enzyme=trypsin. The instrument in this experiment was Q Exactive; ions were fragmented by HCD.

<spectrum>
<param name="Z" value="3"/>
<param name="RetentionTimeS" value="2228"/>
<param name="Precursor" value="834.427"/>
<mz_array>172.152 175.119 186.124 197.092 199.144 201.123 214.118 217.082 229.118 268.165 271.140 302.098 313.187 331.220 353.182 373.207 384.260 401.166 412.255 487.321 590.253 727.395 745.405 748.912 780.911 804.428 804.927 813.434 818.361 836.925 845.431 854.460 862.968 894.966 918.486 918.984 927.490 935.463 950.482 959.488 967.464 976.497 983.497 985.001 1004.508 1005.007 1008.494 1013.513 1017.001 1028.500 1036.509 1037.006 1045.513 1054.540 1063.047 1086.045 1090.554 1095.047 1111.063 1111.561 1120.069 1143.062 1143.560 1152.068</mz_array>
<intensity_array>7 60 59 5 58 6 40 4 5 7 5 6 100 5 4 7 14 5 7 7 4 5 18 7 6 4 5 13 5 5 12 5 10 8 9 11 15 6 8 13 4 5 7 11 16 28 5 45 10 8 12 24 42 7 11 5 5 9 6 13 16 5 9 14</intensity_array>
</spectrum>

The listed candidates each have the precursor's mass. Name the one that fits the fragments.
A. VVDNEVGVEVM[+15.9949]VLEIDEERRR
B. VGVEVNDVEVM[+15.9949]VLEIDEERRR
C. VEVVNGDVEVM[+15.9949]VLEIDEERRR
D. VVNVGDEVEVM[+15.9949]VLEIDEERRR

Candidate D. Matches among the b and y ions: 11 for A, 9 for B, 10 for C and 16 for D.

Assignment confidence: near certain, 99%
Peak annotations: y1 at 175.119, internal VN-CO at 186.124, b2 at 199.144, internal EV-CO at 201.123, internal VN at 214.118, internal EV at 229.118, internal NVG at 271.140, internal GDE at 302.098, b3 at 313.187, y2 at 331.220, y5++ at 373.207, a4 at 384.260, internal VGDE at 401.166, b4 at 412.255, y3 at 487.321, y5-H2O at 727.395, y5 at 745.405, y12-CH4SO++ at 748.912, y12++ at 780.911, y13-CH4SO++ at 813.434, y13-NH3++ at 836.925, y13++ at 845.431, y14-CH4SO++ at 862.968, y14++ at 894.966, y15-CH4SO++ at 927.490, y15-H2O++ at 950.482, y15++ at 959.488, y16-CH4SO++ at 985.001, y16-NH3++ at 1008.494, y17-CH4SO++ at 1013.513, y16++ at 1017.001, y17-H2O++ at 1036.509, y17-NH3++ at 1037.006, y17++ at 1045.513, y18-CH4SO++ at 1063.047, y18++ at 1095.047, y19-CH4SO++ at 1120.069, y19-H2O++ at 1143.062, y19-NH3++ at 1143.560, y19++ at 1152.068